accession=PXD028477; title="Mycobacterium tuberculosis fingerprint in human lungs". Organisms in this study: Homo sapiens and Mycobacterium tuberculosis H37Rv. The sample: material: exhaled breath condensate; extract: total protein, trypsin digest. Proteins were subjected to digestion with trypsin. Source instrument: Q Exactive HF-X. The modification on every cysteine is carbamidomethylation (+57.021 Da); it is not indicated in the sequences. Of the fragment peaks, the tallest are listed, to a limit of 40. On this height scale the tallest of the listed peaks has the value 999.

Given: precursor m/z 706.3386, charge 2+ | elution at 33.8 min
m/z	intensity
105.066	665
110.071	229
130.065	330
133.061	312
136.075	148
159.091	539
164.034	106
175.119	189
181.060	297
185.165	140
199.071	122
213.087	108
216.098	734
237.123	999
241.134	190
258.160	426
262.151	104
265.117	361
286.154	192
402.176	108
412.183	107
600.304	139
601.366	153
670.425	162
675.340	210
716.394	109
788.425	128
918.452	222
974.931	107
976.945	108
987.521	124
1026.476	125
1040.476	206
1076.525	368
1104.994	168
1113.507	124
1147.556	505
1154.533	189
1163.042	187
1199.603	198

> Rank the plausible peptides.
TYAGTSDDAELLR
Match probability: 0.99

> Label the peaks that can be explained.
136.075: imm. Y, 175.119: y1, 237.123: a2, 265.117: b2, 601.366: y5, 716.394: y6, 918.452: y8, 1076.525: y10, 1147.556: y11

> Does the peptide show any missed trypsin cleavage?
Missed sites: 0.